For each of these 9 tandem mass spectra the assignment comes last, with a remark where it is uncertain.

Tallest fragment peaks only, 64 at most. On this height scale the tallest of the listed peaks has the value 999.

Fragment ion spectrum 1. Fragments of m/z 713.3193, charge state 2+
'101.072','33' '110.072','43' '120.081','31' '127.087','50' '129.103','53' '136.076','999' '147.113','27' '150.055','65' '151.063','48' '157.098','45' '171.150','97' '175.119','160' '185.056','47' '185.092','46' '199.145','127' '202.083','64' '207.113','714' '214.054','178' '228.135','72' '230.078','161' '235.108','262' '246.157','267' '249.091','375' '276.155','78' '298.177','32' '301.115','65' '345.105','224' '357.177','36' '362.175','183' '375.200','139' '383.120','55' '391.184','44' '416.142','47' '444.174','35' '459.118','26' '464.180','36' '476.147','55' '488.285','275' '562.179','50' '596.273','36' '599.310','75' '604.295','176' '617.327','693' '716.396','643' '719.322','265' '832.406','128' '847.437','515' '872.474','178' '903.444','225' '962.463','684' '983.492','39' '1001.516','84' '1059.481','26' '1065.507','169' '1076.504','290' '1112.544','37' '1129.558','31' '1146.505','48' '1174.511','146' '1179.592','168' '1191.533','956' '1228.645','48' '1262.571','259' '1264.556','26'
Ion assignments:
y1 +R	175.119
y2 +A	246.157
y3 +E	375.200
y4 +L	488.285
y5 +E	617.327
y6 +V	716.396
y7 +M	847.437
y8 +D	962.463
y9 +N	1076.504
y10 +N[Deamidated]	1191.533
y10++	596.273
y11 +A	1262.571
b2 +YA	235.108
b4 +N[Deamidated]N	464.180
y9-NH3	1059.481
y10-NH3	1174.511
b5-NH3	562.179
a2	207.113
N[Deamidated]N-CO internal	202.083
N[Deamidated]N internal	230.078
AN[Deamidated]N internal	301.115
N[Deamidated]ND internal	345.105
AN[Deamidated]ND internal	416.142
N[Deamidated]NDM internal	476.147
imm(Y)	136.076
First choice: YAN[Deamidated]NDMVELEAR
P(correct): 98%
Mods: deamidation on N3; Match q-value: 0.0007; Precursor neutral mass: 1424.624 Da

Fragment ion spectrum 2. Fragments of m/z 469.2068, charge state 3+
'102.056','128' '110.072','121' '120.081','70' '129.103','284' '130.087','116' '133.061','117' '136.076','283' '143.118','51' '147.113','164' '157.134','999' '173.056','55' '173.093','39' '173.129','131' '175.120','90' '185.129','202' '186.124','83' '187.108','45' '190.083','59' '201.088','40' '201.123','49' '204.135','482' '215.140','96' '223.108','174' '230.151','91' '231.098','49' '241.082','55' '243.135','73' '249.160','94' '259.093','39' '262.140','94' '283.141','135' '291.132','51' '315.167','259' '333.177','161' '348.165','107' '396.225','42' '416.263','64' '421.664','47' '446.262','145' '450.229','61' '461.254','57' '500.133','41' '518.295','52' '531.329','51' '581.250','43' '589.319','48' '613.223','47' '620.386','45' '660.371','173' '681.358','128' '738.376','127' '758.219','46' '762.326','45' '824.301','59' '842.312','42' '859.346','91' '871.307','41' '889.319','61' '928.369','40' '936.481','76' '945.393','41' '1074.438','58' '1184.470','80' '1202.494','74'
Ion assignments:
y1 +K	147.113
y2 +G	204.135
y3 +E	333.177
y4 +L	446.262
y6 +YE[Cation:Al]	762.326
b2 +AL	185.129
b10	1202.494
y1-H2O	129.103
y1-NH3	130.087
y2-H2O	186.124
y2-NH3	187.108
y3-H2O	315.167
y5-H2O	581.250
y5-H2O++	291.132
y7-NH3	859.346
y8-H2O	945.393
y9-H2O	1074.438
b10-H2O	1184.470
a2	157.134
LE-CO internal	215.140
EE-CO internal	231.098
EE-H2O internal	241.082
LE internal	243.135
EE internal	259.093
imm(E)	102.056
imm(Y)	136.076
First choice: ALEESNYELEGK plus an aluminium ion in place of three protons (+23.958 Da), site not determined
P(correct): 90%
Precursor neutral mass: 1404.599 Da

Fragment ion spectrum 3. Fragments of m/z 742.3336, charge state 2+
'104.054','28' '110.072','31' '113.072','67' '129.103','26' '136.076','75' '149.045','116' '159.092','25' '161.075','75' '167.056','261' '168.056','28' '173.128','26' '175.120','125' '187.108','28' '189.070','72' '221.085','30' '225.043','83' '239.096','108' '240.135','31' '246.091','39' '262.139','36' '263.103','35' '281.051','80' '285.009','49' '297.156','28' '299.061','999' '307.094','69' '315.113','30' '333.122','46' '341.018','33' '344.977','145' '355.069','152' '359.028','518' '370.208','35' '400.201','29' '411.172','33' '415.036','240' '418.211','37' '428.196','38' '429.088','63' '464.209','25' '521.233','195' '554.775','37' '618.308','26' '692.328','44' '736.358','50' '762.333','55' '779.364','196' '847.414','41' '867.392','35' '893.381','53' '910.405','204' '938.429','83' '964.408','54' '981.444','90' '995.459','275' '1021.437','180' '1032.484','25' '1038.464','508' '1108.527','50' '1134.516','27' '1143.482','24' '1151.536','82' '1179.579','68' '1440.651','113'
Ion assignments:
y1 +R	175.120
y4 +SSD	464.209
y5 +G	521.233
y6 +K[Carbamyl]	692.328
y7 +S	779.364
y8 +M	910.405
y9 +A	981.444
y10 +G	1038.464
y11 +L	1151.536
b2 +GM	189.070
b3 +G	246.091
b4 +S	333.122
y7-NH3	762.333
y8-NH3	893.381
y9-NH3	964.408
y10-NH3	1021.437
y11-NH3	1134.516
b4-H2O	315.113
b5-H2O	428.196
a2	161.075
imm(M)	104.054
First choice: GMGSLGAMSK[Carbamyl]GSSDR
P(correct): 90%
Mods: carbamylation on K10; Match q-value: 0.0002; Precursor neutral mass: 1482.653 Da

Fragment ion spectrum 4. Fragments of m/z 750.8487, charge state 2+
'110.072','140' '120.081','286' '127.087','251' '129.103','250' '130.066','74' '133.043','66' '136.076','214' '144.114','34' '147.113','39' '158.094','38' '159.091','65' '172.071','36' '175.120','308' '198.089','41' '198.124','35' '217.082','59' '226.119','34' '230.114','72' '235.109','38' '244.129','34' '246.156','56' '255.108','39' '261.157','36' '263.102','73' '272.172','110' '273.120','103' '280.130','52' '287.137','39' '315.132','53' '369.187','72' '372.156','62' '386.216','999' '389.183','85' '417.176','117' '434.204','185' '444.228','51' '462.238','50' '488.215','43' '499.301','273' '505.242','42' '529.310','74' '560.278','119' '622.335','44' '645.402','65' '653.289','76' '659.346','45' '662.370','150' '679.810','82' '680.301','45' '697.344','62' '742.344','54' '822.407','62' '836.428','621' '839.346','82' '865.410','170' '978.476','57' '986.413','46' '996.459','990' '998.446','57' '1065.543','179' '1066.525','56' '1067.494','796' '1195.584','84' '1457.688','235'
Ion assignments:
y1 +R	175.120
y3 +PN	386.216
y4 +L	499.301
y5 +Y	662.370
y7 +SS	836.428
y8 +C[Carbamidomethyl]	996.459
y9 +A	1067.494
b2 +FD	263.102
b3 +K[Carbamyl]	434.204
b4 +A	505.242
b7 +C[Carbamidomethyl]SS	839.346
y1-NH3	158.094
y3-NH3	369.187
b3-NH3	417.176
b4-NH3	488.215
a2	235.109
p-NH3++	742.344
DK[Carbamyl] internal	287.137
imm(F)	120.081
imm(C(cam))	133.043
imm(Y)	136.076
First choice: FDK[Carbamyl]AC[Carbamidomethyl]SSYLPNR
P(correct): 85%
Alternative assignments: [Carbamyl]-FDKAC[Carbamidomethyl]SSYLPNR (prob. 5%)
These differ only in where the modification sits.
Mods: carbamylation on K3 and carbamidomethylation on C5; Precursor neutral mass: 1499.683 Da

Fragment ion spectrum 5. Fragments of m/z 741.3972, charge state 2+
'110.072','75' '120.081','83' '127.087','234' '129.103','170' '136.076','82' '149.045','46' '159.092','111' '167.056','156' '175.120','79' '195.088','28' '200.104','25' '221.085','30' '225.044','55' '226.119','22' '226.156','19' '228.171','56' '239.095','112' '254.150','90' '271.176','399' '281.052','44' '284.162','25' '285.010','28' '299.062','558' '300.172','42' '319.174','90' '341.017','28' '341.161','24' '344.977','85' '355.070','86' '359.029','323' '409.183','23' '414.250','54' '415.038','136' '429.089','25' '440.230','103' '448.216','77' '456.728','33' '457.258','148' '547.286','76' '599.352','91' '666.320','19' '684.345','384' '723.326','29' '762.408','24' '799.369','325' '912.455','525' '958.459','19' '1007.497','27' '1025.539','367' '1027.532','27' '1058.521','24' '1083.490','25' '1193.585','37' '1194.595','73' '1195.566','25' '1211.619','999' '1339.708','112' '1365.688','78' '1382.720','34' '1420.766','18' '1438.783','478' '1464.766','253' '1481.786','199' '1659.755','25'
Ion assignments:
y1 +R	175.120
y3 +GS	319.174
y4 +E	448.216
y5 +V	547.286
y6 +H	684.345
y7 +D	799.369
y8 +L	912.455
y8++	456.728
y9 +I	1025.539
y10 +W	1211.619
y11 +K[Carbamyl]	1382.720
b2 +VK[Carbamyl]	271.176
b3 +W	457.258
y10-NH3	1194.595
y11-NH3	1365.688
b2-NH3	254.150
b3-NH3	440.230
p	1481.786
WI internal	300.172
imm(H)	110.072
imm(W)	159.092
First choice: VK[Carbamyl]WILDHVEGSR
P(correct): 85%
Mods: carbamylation on K2; Precursor neutral mass: 1480.780 Da

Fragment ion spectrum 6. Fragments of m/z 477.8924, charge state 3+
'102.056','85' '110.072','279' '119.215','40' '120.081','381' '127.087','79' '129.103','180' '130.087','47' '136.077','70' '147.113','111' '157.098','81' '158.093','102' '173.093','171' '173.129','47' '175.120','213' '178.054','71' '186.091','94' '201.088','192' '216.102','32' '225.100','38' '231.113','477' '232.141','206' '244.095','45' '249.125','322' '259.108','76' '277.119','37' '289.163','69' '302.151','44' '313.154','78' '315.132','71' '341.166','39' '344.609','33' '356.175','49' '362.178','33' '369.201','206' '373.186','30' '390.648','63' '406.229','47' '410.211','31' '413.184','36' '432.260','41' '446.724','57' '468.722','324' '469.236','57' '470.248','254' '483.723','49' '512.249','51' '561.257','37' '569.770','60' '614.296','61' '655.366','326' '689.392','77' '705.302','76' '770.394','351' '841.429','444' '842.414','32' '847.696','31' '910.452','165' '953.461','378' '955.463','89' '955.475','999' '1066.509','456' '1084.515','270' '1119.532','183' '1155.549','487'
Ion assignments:
y1 +R	175.120
y2 +G	232.141
y3 +H	369.201
y4 +T	470.248
y5 +K[Carbamidomethyl]	655.366
y6 +D	770.394
y7 +A	841.429
y8 +N	955.475
y9 +E	1084.515
y9+++	362.178
y10 +A	1155.549
b2 +EF	277.119
y1-NH3	158.093
y8-H2O++	469.236
y9-H2O	1066.509
y10-NH3++	569.770
b2-H2O	259.108
a1	102.056
a2	249.125
AE-CO internal	173.093
AE internal	201.088
EN internal	244.095
AEN internal	315.132
imm(H)	110.072
imm(F)	120.081
First choice: EFAENADK[Carbamidomethyl]THGR
P(correct): 75%
Precursor neutral mass: 1430.655 Da

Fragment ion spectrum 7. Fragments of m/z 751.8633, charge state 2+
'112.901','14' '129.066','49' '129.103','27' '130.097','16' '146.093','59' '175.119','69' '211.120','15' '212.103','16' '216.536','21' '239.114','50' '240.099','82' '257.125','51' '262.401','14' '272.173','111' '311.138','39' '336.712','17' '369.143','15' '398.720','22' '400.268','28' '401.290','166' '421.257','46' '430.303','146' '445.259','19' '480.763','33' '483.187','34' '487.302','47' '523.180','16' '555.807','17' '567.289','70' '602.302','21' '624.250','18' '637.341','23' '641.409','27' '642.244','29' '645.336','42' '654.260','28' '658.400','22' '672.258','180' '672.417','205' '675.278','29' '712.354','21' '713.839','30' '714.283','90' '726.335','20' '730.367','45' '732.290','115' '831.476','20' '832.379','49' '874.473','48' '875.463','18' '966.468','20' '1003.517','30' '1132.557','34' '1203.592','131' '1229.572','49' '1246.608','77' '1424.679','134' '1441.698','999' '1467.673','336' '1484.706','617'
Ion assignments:
y1 +R	175.119
y2 +P	272.173
y3 +K	400.268
y4 +S	487.302
y5 +K[Carbamyl]	658.400
y7 +SE	874.473
y8 +E	1003.517
y11 +AGD	1246.608
b2 +QQ	257.125
y11-NH3	1229.572
b2-H2O	239.114
b2-NH3	240.099
b3-NH3	311.138
b5-NH3	483.187
First choice: QQAGDESEK[Carbamyl]SKPR
P(correct): 90%
Mods: carbamylation on K9; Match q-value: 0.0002; Precursor neutral mass: 1501.712 Da

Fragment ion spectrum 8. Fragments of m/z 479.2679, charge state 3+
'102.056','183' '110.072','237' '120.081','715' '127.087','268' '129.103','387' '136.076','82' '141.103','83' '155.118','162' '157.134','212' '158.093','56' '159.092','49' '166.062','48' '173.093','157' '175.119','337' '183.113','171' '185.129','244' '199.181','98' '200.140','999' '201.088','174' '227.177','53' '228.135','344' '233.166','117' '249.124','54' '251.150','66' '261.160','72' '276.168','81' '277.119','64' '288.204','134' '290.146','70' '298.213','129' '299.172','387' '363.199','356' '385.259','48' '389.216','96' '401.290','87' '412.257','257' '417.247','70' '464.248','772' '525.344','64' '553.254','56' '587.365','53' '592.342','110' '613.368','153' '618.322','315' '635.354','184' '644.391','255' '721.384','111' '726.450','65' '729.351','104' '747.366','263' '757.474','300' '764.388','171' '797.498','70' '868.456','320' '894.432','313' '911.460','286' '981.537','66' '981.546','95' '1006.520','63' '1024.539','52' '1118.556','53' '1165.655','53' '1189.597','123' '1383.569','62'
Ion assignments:
y1 +R	175.119
y2 +T	276.168
y3 +S	363.199
y4 +T	464.248
y5 +K[Carbamyl]	635.354
y6 +E	764.388
y7 +F	911.460
y8 +I	1024.539
b2 +NI	228.135
b3 +A	299.172
b4 +L	412.257
b5 +I	525.344
y1-NH3	158.093
y5-NH3	618.322
y6-NH3	747.366
y7-NH3	894.432
a2	200.140
IA-CO internal	157.134
IA internal	185.129
LI-CO internal	199.181
LI internal	227.177
IF-CO internal	233.166
FE-CO internal	249.124
IF internal	261.160
FE internal	277.119
IAL internal	298.213
imm(E)	102.056
imm(F)	120.081
First choice: NIALIFEK[Carbamyl]TSTR
P(correct): 90%
Mods: carbamylation on K8; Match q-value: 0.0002; Precursor neutral mass: 1434.782 Da

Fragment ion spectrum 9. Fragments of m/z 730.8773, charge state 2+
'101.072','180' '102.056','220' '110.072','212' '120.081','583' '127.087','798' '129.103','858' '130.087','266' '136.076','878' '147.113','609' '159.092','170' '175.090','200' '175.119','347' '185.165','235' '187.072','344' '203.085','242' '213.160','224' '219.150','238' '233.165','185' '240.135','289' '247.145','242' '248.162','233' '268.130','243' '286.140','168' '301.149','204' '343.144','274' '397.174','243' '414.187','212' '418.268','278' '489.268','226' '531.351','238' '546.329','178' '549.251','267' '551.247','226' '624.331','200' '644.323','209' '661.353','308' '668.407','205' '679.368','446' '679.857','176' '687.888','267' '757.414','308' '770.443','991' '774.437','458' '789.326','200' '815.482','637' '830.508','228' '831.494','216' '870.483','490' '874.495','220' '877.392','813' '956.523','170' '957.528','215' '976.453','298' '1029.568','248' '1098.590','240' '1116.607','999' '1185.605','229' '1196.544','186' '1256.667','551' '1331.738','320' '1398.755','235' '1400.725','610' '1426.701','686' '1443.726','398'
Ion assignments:
y1 +K	147.113
y4 +LND	489.268
y7 +PAL	770.443
y8 +W	956.523
y10 +AA	1098.590
y12 +AS	1256.667
b2 +MA	203.085
y1-H2O	129.103
y1-NH3	130.087
b4-H2O	343.144
a2	175.090
imm(W)	159.092
y8 isotope	957.528
First choice: MAASAAWPALLNDK selected as M+2
P(correct): 99%
Mods: none; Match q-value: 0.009; Precursor neutral mass: 1459.740 Da (M+2 peak)

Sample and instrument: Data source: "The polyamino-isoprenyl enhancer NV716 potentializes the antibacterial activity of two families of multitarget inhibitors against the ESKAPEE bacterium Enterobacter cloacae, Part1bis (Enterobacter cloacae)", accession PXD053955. The sample material stems from Enterobacter cloacae. Proteolysis was carried out with trypsin. MS instrument: Q Exactive Plus. Note that fragments of known charge are reported as if singly charged.